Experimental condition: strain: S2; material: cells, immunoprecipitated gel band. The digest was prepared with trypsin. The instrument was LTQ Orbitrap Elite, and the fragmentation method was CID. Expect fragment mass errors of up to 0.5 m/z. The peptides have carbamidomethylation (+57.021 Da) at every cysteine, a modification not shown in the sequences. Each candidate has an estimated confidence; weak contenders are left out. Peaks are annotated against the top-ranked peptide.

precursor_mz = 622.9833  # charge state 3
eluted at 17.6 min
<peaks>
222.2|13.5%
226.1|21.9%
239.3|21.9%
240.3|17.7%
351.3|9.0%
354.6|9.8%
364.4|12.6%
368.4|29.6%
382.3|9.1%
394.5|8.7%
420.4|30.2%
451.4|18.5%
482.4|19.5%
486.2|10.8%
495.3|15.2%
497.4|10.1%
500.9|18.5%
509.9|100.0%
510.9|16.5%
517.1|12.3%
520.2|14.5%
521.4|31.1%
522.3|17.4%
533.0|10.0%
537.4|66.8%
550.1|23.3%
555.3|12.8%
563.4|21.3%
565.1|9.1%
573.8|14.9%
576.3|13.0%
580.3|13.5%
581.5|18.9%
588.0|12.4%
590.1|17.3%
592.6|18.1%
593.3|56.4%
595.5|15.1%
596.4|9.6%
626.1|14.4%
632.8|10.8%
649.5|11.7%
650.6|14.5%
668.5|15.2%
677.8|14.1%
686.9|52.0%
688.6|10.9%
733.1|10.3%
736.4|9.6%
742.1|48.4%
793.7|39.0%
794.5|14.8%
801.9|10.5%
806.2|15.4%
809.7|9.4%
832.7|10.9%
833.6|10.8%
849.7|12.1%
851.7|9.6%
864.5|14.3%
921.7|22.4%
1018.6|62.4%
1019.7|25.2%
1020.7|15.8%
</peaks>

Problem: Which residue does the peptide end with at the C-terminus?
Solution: R, that is, arginine.

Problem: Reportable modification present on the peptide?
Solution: Yes, record cyclisation to pyroglutamate on the N-terminus.

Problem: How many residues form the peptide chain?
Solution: Residues: 18.

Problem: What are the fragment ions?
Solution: b2-H2O (222.2) | b3-NH3 (351.3) | b3 (368.4) | y4 (420.4) | y11++ (509.9) | y5 (521.4) | y6 (649.5) | y7 (736.4) | y8 (793.7) | y8 M+1 (794.5) | b7 (849.7) | y9 (864.5) | y10 (921.7) | y11 (1018.6) | y11 M+1 (1019.7)

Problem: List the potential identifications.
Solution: {"[Gln->pyro-Glu]-QQQQKPKPGAGSQTGSTR": "99%"}

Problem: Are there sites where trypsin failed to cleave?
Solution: None.

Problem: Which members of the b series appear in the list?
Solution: b3 and b7.

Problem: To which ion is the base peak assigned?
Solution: m/z 509.9, ion y11++, the last 11 residues (PGAGSQTGSTR), charge 2+.